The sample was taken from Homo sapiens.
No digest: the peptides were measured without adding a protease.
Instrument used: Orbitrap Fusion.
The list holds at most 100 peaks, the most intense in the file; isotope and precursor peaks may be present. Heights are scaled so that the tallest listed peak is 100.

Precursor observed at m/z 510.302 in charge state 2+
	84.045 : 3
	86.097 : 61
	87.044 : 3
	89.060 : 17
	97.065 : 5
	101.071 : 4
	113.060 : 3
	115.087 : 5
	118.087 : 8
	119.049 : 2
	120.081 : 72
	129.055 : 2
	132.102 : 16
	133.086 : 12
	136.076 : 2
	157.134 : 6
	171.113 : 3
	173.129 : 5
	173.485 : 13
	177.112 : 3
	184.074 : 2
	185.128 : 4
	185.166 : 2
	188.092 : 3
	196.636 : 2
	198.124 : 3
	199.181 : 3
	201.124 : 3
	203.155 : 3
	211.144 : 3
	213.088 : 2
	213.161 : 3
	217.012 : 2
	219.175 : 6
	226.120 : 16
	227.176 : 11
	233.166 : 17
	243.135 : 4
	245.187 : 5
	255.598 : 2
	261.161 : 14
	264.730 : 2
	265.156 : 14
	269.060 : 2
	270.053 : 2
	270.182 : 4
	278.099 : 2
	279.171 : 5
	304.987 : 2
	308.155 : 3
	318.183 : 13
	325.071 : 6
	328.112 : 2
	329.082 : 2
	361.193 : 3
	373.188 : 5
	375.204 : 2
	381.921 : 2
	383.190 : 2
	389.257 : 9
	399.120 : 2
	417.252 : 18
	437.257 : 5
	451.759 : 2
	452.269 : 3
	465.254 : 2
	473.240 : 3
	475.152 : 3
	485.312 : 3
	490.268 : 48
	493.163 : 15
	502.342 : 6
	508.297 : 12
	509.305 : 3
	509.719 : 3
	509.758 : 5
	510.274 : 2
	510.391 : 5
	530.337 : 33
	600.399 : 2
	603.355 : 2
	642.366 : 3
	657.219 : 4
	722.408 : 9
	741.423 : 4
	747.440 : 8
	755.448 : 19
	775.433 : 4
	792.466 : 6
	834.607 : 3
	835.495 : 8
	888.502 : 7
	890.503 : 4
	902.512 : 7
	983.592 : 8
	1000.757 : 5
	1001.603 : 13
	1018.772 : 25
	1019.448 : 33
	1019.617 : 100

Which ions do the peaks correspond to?
84.045 (imm. Q-NH3); 86.097 (imm. L/I); 101.071 (imm. Q); 118.087 (y1); 120.081 (imm. F); 233.166 (a2); 261.161 (b2); 265.156 (y2); 270.182 (int. LGV); 318.183 (b3); 373.188 (int. PQF); 375.204 (y3-H2O); 389.257 (a4); 417.252 (b4); 473.240 (y4-NH3); 490.268 (y4); 502.342 (a5); 530.337 (b5); 603.355 (y5); 755.448 (b7); 902.512 (b8)

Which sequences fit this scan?
FLGVIPQFV
Probability correct: 99%

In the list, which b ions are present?
b2, b3, b4, b5, b7 and b8.

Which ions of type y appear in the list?
y1, y2, y4 and y5.